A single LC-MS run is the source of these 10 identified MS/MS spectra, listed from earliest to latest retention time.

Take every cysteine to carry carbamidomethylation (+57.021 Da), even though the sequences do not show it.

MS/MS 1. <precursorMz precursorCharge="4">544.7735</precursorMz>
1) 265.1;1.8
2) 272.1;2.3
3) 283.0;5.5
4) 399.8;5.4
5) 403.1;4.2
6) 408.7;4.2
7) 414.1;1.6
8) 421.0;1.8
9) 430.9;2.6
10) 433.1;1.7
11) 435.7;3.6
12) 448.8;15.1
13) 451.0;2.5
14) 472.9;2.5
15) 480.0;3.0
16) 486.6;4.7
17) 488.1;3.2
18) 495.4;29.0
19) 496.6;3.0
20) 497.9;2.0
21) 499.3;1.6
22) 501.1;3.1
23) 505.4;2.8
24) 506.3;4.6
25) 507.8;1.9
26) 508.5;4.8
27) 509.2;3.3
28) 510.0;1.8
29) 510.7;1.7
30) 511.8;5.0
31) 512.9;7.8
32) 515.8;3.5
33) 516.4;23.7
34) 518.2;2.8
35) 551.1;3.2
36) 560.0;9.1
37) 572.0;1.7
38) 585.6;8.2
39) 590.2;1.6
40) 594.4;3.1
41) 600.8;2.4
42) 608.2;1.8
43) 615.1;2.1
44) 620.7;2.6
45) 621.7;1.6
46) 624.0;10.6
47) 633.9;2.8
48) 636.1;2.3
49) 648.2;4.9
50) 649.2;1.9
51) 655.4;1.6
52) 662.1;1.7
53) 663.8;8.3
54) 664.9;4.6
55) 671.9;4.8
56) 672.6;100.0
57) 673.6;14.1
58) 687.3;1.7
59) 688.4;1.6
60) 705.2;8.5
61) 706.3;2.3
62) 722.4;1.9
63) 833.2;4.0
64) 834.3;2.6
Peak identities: y8(2+) at 495.4; y9(2+) at 560.0; y10(2+) at 624.0; y11(2+) at 672.6; y11(3+) at 448.8; b2 at 272.1; b3 at 403.1; b5 at 648.2; b6 at 705.2; b7 at 833.2; b10(2+) at 594.4; b10-H2O(2+) or b10-NH3(2+) at 585.6; y11-NH3(2+) or y11-H2O(2+) at 663.8; b5 13C at 649.2; b6 13C at 706.3; b7 13C at 834.3
Matches:
1) DRMMNGKPKESRNQRSIE (prob. 0.99)
Bonds covered: 8 of 17
Taxon: Schizosaccharomyces pombe
Observed mass: 2175.065 Da

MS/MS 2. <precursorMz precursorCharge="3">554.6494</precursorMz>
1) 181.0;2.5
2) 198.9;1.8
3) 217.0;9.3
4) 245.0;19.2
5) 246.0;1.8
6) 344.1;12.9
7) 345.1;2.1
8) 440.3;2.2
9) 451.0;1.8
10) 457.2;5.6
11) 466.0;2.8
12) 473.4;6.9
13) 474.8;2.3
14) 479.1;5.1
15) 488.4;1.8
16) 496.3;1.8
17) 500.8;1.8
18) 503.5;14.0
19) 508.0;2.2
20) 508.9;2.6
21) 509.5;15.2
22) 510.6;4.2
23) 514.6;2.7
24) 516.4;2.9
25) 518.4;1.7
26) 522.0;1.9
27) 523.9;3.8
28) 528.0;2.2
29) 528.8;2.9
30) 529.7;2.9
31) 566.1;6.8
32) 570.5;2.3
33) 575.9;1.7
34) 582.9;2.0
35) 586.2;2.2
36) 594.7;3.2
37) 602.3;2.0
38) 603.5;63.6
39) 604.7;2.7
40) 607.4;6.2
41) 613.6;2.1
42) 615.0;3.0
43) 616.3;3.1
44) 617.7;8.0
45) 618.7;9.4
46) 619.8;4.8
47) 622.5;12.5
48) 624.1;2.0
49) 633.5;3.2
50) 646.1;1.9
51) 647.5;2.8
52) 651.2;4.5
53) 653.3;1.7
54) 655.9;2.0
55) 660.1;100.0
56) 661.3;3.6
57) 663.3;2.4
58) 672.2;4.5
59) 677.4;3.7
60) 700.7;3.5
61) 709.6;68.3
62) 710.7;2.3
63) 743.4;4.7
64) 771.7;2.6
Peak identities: y9(2+) at 474.8; y10(2+) at 503.5; y12(2+) at 603.5; y13(2+) at 660.1; y14(2+) at 709.6; b2 at 245.0; b3 at 344.1; b4 at 457.2; a2 at 217.0
Matches:
1) DEVLLSGFGRKGKAKG (prob. 0.90)
Bonds covered: 5 of 15
Taxon: Schizosaccharomyces pombe
Observed mass: 1660.926 Da

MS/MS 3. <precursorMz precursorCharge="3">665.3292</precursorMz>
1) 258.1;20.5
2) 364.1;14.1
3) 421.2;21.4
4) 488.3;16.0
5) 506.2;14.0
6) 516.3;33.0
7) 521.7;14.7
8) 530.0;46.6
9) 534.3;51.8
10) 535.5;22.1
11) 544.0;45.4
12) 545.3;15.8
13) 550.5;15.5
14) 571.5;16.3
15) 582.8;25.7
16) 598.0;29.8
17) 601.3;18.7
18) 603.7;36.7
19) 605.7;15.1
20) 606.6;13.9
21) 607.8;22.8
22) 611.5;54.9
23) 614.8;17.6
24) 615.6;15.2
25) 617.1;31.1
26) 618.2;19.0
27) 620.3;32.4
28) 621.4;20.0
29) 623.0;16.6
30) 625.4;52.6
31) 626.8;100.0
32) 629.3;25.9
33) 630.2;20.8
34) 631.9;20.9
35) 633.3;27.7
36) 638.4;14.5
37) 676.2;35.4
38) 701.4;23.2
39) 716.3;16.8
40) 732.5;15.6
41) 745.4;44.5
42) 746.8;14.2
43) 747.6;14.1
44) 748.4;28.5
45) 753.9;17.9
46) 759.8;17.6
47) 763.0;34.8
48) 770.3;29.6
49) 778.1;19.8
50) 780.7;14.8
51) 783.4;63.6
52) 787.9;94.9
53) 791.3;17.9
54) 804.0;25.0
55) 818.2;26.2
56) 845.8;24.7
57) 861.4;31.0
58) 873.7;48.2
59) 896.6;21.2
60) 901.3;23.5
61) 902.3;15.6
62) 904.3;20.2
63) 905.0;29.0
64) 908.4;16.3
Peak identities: y4 at 488.3; y5 at 545.3; y7 at 745.4; y8 at 908.4; y13(2+) at 746.8; y14(2+) at 804.0; y16(3+) at 603.7; b10(2+) at 544.0; b11(2+) at 625.4; b12(2+) at 676.2; b14(2+) at 753.9; b15(2+) at 818.2
Matches:
1) DASNNYARGHYTVGKELV (prob. 0.99)
Bonds covered: 9 of 17
Taxon: Schizosaccharomyces pombe
Observed mass: 1992.966 Da

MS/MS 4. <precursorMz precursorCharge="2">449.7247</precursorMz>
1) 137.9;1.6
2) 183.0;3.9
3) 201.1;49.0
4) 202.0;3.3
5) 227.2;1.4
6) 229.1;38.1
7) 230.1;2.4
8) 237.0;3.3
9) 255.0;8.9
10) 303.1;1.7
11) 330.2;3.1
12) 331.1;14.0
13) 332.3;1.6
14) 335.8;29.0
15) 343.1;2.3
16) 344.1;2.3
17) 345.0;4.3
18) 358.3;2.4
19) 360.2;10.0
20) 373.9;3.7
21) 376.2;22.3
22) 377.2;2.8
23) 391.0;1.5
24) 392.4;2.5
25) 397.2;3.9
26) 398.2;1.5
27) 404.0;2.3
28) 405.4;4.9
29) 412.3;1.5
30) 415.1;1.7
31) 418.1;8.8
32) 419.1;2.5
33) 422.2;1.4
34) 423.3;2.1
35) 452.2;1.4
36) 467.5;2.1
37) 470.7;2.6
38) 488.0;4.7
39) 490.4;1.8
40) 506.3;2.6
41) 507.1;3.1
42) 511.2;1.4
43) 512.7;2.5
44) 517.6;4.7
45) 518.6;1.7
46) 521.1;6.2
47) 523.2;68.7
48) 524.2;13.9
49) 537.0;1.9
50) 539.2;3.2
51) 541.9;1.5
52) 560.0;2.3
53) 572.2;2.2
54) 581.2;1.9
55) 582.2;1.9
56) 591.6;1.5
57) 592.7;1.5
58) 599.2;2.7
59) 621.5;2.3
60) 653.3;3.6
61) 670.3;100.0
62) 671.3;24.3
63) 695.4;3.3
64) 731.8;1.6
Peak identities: y3 at 360.2; y4 at 523.2; y5 at 670.3; y5(2+) at 335.8; b2 at 229.1; b3 at 376.2; b4 at 539.2; b5 at 695.4; y5-NH3 at 653.3; a2 at 201.1; b3 13C at 377.2; y4 13C at 524.2; y5 13C at 671.3
Matches:
1) DLFYRNA (prob. 0.99)
Bonds covered: 4 of 6
Taxon: Schizosaccharomyces pombe
Observed mass: 897.435 Da

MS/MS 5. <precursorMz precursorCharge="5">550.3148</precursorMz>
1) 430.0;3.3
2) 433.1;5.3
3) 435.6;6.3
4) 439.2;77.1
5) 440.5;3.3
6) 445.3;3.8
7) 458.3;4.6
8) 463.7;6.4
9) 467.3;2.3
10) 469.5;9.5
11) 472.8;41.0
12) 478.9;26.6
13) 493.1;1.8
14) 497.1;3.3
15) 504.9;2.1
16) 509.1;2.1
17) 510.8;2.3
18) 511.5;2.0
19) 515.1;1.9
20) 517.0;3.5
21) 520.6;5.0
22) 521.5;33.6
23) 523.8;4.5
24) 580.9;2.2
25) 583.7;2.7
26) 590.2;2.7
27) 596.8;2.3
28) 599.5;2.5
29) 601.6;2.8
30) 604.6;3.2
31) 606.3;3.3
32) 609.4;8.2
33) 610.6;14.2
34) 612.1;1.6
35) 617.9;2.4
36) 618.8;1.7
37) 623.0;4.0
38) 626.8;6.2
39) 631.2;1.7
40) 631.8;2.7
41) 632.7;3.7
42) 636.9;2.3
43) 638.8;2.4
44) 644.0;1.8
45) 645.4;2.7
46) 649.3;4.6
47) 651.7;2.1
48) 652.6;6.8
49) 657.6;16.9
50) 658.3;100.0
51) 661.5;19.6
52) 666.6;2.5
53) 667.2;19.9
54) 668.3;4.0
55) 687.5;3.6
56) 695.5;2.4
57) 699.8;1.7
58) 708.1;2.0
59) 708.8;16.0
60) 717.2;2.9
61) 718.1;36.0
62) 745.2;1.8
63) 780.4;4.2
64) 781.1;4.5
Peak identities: y11(2+) at 609.4; y12(2+) at 658.3; y12(3+) at 439.2; b11(2+) at 610.6; b12(2+) at 667.2; b13(3+) at 478.9; y13(3+) or y8(2+) at 472.8
Matches:
1) DKGIKTKSLFTITPGSEQVRATLTR (prob. 0.90)
Bonds covered: 4 of 24
Taxon: Schizosaccharomyces pombe
Observed mass: 2746.538 Da

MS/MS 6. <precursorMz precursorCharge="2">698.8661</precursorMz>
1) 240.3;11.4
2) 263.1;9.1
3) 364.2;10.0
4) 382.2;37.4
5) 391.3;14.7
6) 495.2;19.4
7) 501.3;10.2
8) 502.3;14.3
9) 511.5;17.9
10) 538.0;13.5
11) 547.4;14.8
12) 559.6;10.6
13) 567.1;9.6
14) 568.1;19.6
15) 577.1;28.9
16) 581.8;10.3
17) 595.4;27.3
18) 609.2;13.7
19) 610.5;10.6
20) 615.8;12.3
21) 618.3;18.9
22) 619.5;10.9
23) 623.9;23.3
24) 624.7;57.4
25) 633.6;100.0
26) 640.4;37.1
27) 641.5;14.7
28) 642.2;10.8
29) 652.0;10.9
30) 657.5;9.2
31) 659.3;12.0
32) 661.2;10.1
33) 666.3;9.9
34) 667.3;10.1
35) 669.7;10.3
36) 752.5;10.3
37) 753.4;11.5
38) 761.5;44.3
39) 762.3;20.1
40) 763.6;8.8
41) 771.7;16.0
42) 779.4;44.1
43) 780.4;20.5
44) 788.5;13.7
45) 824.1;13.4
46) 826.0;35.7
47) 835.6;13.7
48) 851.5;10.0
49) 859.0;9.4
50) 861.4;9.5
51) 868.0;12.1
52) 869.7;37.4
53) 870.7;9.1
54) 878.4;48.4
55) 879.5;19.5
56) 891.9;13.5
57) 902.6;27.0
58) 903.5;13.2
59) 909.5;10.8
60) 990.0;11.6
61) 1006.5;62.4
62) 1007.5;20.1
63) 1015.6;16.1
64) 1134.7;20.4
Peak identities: y2 at 263.1; y3 at 391.3; y5 at 618.3; y7 at 788.5; y8 at 902.6; y9 at 1015.6; y10(2+) at 577.1; b3 at 382.2; b4 at 495.2; b5 at 609.2; b6 at 666.3; b7 at 779.4; b8 at 878.4; b9 at 1006.5; b10 at 1134.7; b11(2+) at 633.6; y4-H2O at 501.3; y4-NH3 at 502.3; b3-H2O at 364.2; b7-H2O at 761.5; b8-NH3 at 861.4; b7-H2O 13C at 762.3; b7 13C at 780.4; b8 13C at 879.5; y8 13C at 903.5; b9 13C at 1007.5
Matches:
1) DEHINGLVQKML (prob. 0.99)
Bonds covered: 10 of 11
Taxon: Schizosaccharomyces pombe
Observed mass: 1395.718 Da

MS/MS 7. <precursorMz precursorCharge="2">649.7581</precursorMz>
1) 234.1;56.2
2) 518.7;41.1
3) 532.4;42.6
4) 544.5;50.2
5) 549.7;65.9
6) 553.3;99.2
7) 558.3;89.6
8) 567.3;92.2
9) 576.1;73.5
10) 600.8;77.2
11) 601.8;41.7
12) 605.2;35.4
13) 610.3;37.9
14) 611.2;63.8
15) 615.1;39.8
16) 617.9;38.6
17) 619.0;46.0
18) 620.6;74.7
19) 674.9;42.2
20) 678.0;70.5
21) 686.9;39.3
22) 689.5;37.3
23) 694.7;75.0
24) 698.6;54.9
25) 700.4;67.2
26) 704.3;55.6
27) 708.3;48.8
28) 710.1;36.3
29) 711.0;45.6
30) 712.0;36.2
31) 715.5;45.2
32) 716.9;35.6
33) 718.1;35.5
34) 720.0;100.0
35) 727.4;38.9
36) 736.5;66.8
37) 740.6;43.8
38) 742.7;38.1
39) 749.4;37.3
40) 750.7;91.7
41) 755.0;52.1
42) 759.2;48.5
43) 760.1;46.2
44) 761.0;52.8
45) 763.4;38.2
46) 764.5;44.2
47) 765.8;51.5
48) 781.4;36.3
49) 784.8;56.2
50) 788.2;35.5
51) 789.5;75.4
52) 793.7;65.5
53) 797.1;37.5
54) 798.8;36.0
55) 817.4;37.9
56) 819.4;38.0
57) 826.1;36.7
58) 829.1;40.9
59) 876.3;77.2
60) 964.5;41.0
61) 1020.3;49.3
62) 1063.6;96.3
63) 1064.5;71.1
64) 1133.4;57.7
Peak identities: y6 at 704.3; y7 at 819.4; y8 at 876.3; y9(2+) at 518.7; b9 at 1020.3; b10 at 1133.4
Matches:
1) DFCGDNHSSIF (prob. 0.90)
Bonds covered: 6 of 10
Observed mass: 1297.502 Da

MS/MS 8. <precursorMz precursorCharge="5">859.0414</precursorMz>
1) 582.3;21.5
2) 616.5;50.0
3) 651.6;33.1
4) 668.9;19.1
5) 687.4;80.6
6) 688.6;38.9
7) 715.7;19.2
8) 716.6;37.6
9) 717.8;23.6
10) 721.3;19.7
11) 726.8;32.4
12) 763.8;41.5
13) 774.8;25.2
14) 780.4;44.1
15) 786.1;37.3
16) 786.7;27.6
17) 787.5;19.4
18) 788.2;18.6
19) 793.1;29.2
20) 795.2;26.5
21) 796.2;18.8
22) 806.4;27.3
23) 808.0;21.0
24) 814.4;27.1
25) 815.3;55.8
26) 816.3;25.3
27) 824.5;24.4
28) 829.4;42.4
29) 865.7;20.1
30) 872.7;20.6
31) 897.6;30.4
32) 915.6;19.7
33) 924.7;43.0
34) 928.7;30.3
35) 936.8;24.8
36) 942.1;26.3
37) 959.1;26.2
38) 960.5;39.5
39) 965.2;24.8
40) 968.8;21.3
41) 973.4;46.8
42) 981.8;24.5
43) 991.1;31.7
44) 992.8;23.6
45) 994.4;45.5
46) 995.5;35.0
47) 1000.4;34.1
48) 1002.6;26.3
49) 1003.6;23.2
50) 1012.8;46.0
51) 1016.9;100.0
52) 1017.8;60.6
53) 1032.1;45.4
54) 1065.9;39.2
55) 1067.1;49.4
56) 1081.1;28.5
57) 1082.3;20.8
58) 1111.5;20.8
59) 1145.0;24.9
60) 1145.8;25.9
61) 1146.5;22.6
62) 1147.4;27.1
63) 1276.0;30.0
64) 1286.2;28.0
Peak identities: y5 at 616.5; y6 at 687.4; y9 at 928.7; y26(3+) at 994.4; y27(3+) at 1032.1; y29(3+) at 1111.5; b9 at 960.5; b19(2+) at 1081.1; b20(2+) at 1145.0; b20(3+) at 763.8; y28(3+) or y19(2+) at 1065.9; y6 13C at 688.6
Matches:
1) DLSSGHLLHHTLGTHDFEYQMEIAKKLTCAAVAIKRAE (prob. 0.90)
Bonds covered: 8 of 37
Taxon: Schizosaccharomyces pombe
Observed mass: 4290.171 Da

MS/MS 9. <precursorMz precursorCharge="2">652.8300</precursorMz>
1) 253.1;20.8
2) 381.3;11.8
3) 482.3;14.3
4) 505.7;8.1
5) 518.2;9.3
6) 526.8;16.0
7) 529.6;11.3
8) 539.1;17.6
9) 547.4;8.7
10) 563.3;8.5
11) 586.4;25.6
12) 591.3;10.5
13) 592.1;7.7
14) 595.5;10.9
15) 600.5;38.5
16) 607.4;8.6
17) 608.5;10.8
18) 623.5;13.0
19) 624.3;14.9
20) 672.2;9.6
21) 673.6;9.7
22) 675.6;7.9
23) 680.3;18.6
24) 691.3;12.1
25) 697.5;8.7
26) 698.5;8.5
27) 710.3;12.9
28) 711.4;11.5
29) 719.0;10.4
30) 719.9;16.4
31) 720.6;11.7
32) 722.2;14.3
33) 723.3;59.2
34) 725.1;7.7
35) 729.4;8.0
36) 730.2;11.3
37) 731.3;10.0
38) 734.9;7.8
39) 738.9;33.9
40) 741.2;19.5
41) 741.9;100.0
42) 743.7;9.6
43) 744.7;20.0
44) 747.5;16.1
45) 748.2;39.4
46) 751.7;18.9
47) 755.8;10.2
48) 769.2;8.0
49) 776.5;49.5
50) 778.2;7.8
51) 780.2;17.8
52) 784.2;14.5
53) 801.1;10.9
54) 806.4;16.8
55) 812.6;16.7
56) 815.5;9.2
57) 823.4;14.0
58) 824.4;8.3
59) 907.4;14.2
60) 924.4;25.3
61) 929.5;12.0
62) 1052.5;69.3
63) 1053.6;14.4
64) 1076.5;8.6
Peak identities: y2 at 253.1; y3 at 381.3; y4 at 482.3; y7 at 815.5; y8 at 929.5; y9 at 1076.5; y9(2+) at 539.1; b6 at 710.3; b7 at 823.4; b8 at 924.4; b9 at 1052.5; b10(2+) at 600.5; b7-NH3 at 806.4; b8-NH3 at 907.4; y5 or y10(2+) at 595.5; b7 13C at 824.4; b9 13C at 1053.6
Matches:
1) DLFNYGLTKFS (prob. 0.99)
Bonds covered: 8 of 10
Taxon: Schizosaccharomyces pombe
Observed mass: 1303.645 Da

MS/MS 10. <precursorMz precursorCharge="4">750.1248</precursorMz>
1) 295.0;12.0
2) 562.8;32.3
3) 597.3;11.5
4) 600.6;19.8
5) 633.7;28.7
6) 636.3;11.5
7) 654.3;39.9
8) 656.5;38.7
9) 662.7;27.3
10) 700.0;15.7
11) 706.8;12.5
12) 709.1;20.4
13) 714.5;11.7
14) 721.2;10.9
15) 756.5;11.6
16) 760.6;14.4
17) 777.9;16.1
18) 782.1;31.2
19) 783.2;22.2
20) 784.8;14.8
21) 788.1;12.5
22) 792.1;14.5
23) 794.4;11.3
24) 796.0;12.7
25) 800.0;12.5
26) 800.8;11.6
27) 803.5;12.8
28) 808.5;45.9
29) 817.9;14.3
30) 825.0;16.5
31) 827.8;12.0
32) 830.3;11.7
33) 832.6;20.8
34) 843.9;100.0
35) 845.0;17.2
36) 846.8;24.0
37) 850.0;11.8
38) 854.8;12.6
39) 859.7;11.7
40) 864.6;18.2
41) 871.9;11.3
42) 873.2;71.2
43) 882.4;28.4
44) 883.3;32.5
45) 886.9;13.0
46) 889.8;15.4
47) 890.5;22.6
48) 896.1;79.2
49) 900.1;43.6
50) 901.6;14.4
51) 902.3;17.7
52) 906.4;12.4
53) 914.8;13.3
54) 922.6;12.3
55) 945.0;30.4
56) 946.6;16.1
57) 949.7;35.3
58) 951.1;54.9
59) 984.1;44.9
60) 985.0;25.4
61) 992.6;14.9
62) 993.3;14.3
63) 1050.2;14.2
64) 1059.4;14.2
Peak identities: y2 at 295.0; y5 at 597.3; y6 at 654.3; y8 at 882.4; b16(3+) at 562.8; b17(2+) at 900.1; b18(2+) at 949.7; b22(3+) at 782.1; b25(3+) at 873.2; b27(3+) at 951.1; y6-H2O at 636.3; b19-H2O(2+) at 984.1
Matches:
1) DSTKQVRGSQDEVIAALVSMVEGKSSFE (prob. 0.90)
Bonds covered: 9 of 27
Taxon: Schizosaccharomyces pombe
Observed mass: 2996.470 Da

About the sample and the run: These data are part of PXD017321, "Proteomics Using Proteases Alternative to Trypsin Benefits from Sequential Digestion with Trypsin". The sample is from Schizosaccharomyces pombe OY26. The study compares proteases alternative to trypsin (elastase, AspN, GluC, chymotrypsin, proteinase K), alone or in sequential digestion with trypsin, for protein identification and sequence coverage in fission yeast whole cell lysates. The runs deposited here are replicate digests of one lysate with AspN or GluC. Conditions of this sample: strain: oy26; material: whole cell lysate; extract: in-gel digest with AspN. The proteins had been digested by Asp-N. Spectra were recorded on LTQ Orbitrap Elite using CID fragmentation. Fragment m/z values are accurate only to about 0.5.